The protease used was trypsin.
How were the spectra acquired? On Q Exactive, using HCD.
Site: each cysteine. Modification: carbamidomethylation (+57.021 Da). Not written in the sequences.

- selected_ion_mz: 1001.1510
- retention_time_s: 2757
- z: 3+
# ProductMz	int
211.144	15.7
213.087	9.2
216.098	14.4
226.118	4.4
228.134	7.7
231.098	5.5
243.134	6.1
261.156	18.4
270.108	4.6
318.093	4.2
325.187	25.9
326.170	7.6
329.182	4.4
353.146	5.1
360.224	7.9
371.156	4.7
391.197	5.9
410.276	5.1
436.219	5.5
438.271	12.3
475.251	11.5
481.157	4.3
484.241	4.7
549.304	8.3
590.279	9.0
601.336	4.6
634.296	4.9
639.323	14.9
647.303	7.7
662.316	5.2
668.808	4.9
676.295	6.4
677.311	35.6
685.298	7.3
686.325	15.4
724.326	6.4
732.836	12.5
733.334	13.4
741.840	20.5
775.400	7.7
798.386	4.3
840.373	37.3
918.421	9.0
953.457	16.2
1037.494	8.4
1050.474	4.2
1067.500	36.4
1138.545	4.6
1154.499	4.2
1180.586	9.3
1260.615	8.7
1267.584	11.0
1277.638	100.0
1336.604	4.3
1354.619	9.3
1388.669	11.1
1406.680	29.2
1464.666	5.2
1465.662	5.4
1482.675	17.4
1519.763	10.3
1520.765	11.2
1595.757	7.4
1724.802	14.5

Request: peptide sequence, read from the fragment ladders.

The precursor ion at m/z 1001.1510 carries charge 3+, so its neutral mass is 3000.431 Da.

The y series is read from the C-terminus and starts from water plus a proton (19.018):
y2 261.156: +242.138 = a gap that fits E + L/I, or K + N (order open)
y3 360.224: +99.068 = V
y4 475.251: +115.027 = D
y5 590.279: +115.028 = D
y6 677.311: +87.032 = S
y7 840.373: +163.062 = Y
y8 953.457: +113.084 = L/I
y9 1067.500: +114.043 = N
y10 1180.586: +113.086 = L/I
y11 1277.638: +97.052 = P
y12 1406.680: +129.042 = E
y13 1519.763: +113.083 = L/I
From the last y ion to the intact peptide (MH+): 1481.68 = a stretch of undetermined residues

b ladder from the N-terminus, baseline proton = 1.007:
b2 211.144: +210.137 = a gap that fits L/I + P (order open)
b3 326.170: +115.026 = D
b5 484.241: +158.071 = a gap that fits A + S, or G + T (order open)
b6 647.303: +163.062 = Y
b7 775.400: +128.097 = K
b9 1037.494: +262.094 = a gap that fits D + F, or M + M (order open)
b10 1138.545: +101.051 = T
b11 1267.584: +129.039 = E
b12 1354.619: +87.035 = S
b13 1482.675: +128.056 = Q
b14 1595.757: +113.082 = L/I
b15 1724.802: +129.045 = E

What the steps support is <210.137>D<158.071>YK<262.094>TESQLEPLNLYSDDV<242.138>; they leave the rest open. Any L could be I.

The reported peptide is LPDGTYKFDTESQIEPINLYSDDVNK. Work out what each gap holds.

The gap of 210.137 is LP, calculated 210.137.
The gap of 158.071 is GT, calculated 158.069.
The gap of 262.094 is FD, calculated 262.095.
The gap of 242.138 is NK, calculated 242.138.
The whole peptide comes to 3000.424 Da, against 3000.431 measured.

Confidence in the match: 99%
Explained peaks: 211.144 is b2 | 213.087 is int PD | 216.098 is int SQ | 228.134 is int IN | 231.098 is int TE | 243.134 is int IE | 261.156 is y2 | 270.108 is int PDG | 318.093 is int SDD | 325.187 is int PIN | 326.170 is b3 | 329.182 is int SQI | 360.224 is y3 | 371.156 is int PDGT | 391.197 is int KFD | 438.271 is int PINL | 475.251 is y4 | 481.157 is int YSDD | 484.241 is b5 | 590.279 is y5 | 601.336 is int PINLY | 634.296 is b11(2+) | 639.323 is y11(2+) | 647.303 is b6 | 662.316 is int PDGTYK | 668.808 is b12-18(2+) | 677.311 is y6 | 732.836 is b13-18(2+) | 733.334 is b13-17(2+) | 741.840 is b13(2+) | 775.400 is b7 | 798.386 is b14(2+) | 840.373 is y7 | 953.457 is y8 | 1037.494 is b9 | 1050.474 is y9-17 | 1067.500 is y9 | 1138.545 is b10 | 1180.586 is y10 | 1260.615 is y11-17 | 1267.584 is b11 | 1277.638 is y11 | 1336.604 is b12-18 | 1354.619 is b12 | 1388.669 is y12-18 | 1406.680 is y12 | 1464.666 is b13-18 | 1465.662 is b13-17 | 1482.675 is b13 | 1519.763 is y13 | 1520.765 is y13 isotope | 1595.757 is b14 | 1724.802 is b15